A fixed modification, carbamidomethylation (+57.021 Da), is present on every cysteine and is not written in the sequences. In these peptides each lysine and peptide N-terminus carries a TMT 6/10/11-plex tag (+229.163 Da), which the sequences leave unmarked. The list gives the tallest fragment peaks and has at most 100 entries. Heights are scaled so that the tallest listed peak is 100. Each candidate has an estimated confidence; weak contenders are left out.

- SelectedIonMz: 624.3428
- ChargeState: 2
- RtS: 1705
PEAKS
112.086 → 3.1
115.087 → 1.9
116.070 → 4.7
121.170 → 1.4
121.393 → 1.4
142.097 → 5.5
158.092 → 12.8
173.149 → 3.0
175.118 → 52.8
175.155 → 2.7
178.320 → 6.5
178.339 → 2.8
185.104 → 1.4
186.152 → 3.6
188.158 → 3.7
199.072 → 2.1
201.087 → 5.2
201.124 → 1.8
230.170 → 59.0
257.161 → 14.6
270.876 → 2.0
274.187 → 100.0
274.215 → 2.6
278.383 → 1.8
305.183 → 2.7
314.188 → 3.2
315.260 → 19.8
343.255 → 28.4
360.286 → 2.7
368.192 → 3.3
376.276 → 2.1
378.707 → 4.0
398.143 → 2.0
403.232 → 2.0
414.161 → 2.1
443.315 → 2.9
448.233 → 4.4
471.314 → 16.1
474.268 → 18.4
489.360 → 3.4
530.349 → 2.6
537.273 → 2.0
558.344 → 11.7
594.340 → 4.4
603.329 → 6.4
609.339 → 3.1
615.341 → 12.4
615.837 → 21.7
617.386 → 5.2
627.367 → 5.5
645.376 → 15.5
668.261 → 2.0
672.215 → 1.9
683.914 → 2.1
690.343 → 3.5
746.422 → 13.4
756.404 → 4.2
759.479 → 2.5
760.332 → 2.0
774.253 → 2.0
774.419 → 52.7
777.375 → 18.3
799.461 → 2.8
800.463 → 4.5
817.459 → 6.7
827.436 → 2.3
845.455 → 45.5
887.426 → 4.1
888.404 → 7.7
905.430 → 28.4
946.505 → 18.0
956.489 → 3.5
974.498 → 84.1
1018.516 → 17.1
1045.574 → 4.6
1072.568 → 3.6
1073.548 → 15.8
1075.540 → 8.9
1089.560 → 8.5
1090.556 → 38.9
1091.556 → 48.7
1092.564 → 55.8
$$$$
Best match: LQSSEAEVR - 0.99
Modifications: only the fixed ones; Elemental formula: C49[13C]4H91N14[15N]O19; Calculated monoisotopic mass: 1246.6720 Da; Precursor mass error: -0.8 ppm; Bonds covered: 8 of 8; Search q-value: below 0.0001; From protein: Ribosome-binding protein 1 (RRBP1, Q9P2E9); Order taken from the database: none
Ion assignments:
m/z 112.086: Imm-R-NH3
m/z 158.092: y1-NH3
m/z 175.118: y1
m/z 201.087: internal EA
m/z 230.170: tag ion
m/z 257.161: y2-NH3
m/z 274.187: y2
m/z 315.260: a1
m/z 343.255: b1
m/z 403.232: y3
m/z 443.315: a2
m/z 471.314: b2
m/z 474.268: y4
m/z 530.349: a3
m/z 558.344: b3
m/z 615.341: precursor-H2O++
m/z 615.837: precursor-NH3++
m/z 617.386: a4
m/z 627.367: b4-H2O
m/z 645.376: b4
m/z 690.343: y6
m/z 746.422: a5
m/z 756.404: b5-H2O
m/z 774.419: b5
m/z 777.375: y7
m/z 817.459: a6
m/z 845.455: b6
m/z 887.426: y8-H2O
m/z 888.404: y8-NH3
m/z 905.430: y8
m/z 946.505: a7
m/z 956.489: b7-H2O
m/z 974.498: b7

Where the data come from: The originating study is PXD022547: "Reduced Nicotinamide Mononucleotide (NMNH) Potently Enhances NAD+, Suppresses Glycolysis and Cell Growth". The sample was prepared from Homo sapiens. Recorded for this sample: material: cultured cells. The digestion used trypsin. Run on Orbitrap Fusion Lumos, fragmented with HCD.